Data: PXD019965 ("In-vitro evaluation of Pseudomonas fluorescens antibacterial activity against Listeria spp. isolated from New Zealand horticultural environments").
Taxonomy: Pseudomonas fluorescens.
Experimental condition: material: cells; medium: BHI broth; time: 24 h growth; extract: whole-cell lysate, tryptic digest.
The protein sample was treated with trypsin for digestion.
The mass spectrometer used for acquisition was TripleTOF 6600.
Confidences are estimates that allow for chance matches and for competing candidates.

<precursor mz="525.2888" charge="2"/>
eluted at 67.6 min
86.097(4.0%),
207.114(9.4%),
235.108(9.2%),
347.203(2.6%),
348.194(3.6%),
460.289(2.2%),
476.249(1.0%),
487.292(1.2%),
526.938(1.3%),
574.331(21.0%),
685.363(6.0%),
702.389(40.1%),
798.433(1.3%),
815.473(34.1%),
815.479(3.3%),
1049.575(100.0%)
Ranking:
1. SFLQNLATR (confidence 0.99)
Mods: none
Monoisotopic mass: 1048.5665 Da
Mass error: -3.3 ppm
Explained intensity: 97%
Bonds covered: 5 of 8
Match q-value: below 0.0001
Protein's organism: Pseudomonas fluorescens
Ions assigned: y3 = 347.203; y4 = 460.289; y5 = 574.331; y6 = 702.389; y7 = 815.473; b2 = 235.108; b3 = 348.194; b4 = 476.249; b6-18 = 685.363; a2 = 207.114; prec = 1049.575; imm L/I = 86.097